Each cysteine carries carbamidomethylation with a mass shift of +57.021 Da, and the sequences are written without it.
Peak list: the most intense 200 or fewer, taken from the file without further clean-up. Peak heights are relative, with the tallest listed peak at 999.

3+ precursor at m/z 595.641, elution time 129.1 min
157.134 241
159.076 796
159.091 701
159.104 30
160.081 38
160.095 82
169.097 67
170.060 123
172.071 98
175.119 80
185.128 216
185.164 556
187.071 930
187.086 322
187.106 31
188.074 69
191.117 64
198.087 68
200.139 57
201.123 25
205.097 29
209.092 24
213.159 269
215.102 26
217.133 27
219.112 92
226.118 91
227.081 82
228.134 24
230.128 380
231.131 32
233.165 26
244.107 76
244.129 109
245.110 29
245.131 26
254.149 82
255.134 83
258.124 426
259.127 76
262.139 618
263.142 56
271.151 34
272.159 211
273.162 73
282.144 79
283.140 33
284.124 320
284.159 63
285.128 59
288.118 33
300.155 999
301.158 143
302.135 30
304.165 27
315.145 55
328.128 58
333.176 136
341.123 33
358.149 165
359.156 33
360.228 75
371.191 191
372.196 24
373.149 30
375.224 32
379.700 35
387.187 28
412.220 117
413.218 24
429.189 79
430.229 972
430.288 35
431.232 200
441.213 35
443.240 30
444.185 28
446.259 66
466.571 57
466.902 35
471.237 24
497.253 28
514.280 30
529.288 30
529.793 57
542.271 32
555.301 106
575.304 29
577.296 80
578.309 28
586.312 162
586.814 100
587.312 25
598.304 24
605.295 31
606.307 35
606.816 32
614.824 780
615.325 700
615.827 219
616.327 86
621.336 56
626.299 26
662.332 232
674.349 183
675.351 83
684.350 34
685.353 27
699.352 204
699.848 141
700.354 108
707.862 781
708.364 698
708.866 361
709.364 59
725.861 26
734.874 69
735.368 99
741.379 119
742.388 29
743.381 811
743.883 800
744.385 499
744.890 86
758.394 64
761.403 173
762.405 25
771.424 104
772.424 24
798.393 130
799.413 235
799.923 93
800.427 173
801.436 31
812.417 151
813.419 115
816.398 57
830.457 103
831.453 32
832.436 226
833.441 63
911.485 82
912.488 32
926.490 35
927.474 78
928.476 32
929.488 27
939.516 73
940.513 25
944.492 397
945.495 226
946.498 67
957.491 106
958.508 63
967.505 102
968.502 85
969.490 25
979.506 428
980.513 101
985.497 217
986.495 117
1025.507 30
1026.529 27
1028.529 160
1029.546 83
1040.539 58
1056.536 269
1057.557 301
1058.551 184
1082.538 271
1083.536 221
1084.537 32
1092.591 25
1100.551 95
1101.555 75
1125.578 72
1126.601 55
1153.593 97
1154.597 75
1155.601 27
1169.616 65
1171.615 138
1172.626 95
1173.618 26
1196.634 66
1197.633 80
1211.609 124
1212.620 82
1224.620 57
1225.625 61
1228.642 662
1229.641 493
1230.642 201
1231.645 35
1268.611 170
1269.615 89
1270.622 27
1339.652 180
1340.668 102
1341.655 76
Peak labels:
y2 +DK 262.14
y3 +A 333.18
y4 +P 430.23
y5 +F 577.30
y6 +P 674.35
y7 +R 830.46
y8 +N 944.49
y9++ +I 529.29
y10 +N 1171.62
y10++ 586.31
y11 +G 1228.64
y11++ 614.82
y12++ +W 707.86
y13++ +A 743.38
b2 +DA 187.07
b3 +I 300.16
b4 +A 371.19
y2-H2O 244.13
y4-H2O 412.22
y8-H2O 926.49
y8-NH3 927.47
y11-NH3 1211.61
y11-NH3++ 606.31
y12-NH3++ 699.35
y13-NH3++ 734.87
b3-H2O 282.14
a2 159.08
a3 272.16
internal-AI-CO 157.13
internal-PA 169.10
internal-GN 172.07
internal-AI 185.13
internal-NI-CO 200.14
internal-NI 228.13
internal-AW-CO 230.13
internal-WG 244.11
internal-AW 258.12
internal-NR 271.15
internal-PAD 284.12
internal-AWG 315.15
internal-WGN 358.15
internal-PFPA 413.22
internal-AWGN 429.19
internal-WGNI 471.24
immonium W 159.09
a2 iso1 160.08
immonium W iso1 160.10
b2 iso1 188.07
internal-AW-CO iso1 231.13
internal-WG iso1 245.11
y2-H2O iso1 245.13
internal-AW iso1 259.13
y2 iso1 263.14
a3 iso1 273.16
internal-PAD iso1 285.13
b3 iso1 301.16
internal-WGN iso1 359.16
b4 iso1 372.20
y4 iso1 431.23
y10++ iso1 586.81
y10++ iso2 587.31
y11++ iso1 615.33
y11++ iso2 615.83
y11++ iso3 616.33
y6 iso1 675.35
y12-NH3++ iso1 699.85
y12-NH3++ iso2 700.35
y12++ iso1 708.36
y12++ iso2 708.87
y12++ iso3 709.36
y13++ iso1 743.88
y13++ iso2 744.39
y13++ iso3 744.89
y7 iso1 831.45
y8-NH3 iso1 928.48
y8 iso1 945.50
y8 iso2 946.50
y10 iso1 1172.63
y11-NH3 iso1 1212.62
y11 iso1 1229.64
y11 iso2 1230.64
y11 iso3 1231.65
Proposed peptide: DAIAWGNINRPFPADK
Probability correct: 0.99
Other candidates: none
Explained intensity: 65%
Cleavages seen: 13 of 15
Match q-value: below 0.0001
Protein match: Phosphoenolpyruvate carboxykinase (ATP) (pckA, Q9HTZ7)
Residues: 60-75
Stretches of unproven order: D1-A2, D15-K16

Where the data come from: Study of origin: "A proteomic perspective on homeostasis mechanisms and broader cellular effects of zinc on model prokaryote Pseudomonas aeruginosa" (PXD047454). Source organism: Pseudomonas aeruginosa PAO1. Proteomic study of how zinc availability affects Pseudomonas aeruginosa, comparing cultures grown in M9 minimal medium with or without 14.2 µM added Zn2+. Strain MPAO1 and a cntM knockout unable to make the zinc-complexing metabolite pseudopaline were used, with biological triplicates analysed by both DDA and DIA. Sample details: material: cells; medium: M9 minimal medium; time: 16 h (mid-log phase). Proteins were proteolysed with trypsin. Mass spectrometer used: Q Exactive.